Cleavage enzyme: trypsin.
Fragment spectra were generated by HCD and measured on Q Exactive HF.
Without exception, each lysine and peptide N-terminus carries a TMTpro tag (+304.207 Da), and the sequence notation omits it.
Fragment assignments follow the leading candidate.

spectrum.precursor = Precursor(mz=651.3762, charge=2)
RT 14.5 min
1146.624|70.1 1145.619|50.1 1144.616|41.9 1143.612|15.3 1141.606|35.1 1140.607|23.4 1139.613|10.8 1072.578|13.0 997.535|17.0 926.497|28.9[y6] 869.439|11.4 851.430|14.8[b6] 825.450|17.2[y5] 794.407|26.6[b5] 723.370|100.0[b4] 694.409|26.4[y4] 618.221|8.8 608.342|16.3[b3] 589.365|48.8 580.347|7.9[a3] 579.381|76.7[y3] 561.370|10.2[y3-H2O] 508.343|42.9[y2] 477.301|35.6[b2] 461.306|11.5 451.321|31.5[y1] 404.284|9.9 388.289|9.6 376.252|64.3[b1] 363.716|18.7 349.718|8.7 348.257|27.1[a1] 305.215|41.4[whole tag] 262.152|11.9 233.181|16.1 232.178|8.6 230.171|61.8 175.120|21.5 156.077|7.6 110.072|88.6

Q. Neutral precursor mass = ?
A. The neutral mass is 1300.738 Da, from (m/z − 1.00728) × 2.

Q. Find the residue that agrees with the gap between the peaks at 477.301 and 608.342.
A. For a gap of 131.041, the match is methionine (M), with residue mass 131.040.

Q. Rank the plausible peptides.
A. ATMDAGK (99%)

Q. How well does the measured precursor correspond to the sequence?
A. The calculated m/z equals 651.3726; accordingly, the error equals +5.5 ppm.

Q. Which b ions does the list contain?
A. b1, b2, b3, b4, b5 and b6.

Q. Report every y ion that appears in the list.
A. y1, y2, y3, y4, y5 and y6.